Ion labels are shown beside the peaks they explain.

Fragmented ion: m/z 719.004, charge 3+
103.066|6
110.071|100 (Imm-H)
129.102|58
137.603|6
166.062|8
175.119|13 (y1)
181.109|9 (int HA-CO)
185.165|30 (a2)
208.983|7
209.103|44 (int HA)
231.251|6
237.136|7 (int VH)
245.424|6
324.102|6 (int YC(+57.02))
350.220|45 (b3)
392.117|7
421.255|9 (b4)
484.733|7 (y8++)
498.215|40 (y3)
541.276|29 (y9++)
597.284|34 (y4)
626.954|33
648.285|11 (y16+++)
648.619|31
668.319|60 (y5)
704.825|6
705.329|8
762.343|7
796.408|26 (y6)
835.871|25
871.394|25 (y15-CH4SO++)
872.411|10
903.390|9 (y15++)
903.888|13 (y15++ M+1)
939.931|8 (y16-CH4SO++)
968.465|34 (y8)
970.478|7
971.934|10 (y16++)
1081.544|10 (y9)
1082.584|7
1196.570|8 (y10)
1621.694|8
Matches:
* IVHAFDM(+15.99)EDLGDKAVYC(+57.02)R, near certain, 99%
Modified residues: oxidation on M7 and carbamidomethylation on C17; Intensity explained: 71%; Backbone bonds with an ion: 11 of 17; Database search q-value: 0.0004; Residues whose order the peaks leave open: I1-V2, F5-E8, G11-D12, Y16-C17

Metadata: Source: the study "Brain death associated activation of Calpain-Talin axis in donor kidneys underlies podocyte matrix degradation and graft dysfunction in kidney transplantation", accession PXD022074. Sample: Homo sapiens. Proteins were cut into peptides with trypsin. Measurements were performed with Q Exactive HF as the instrument.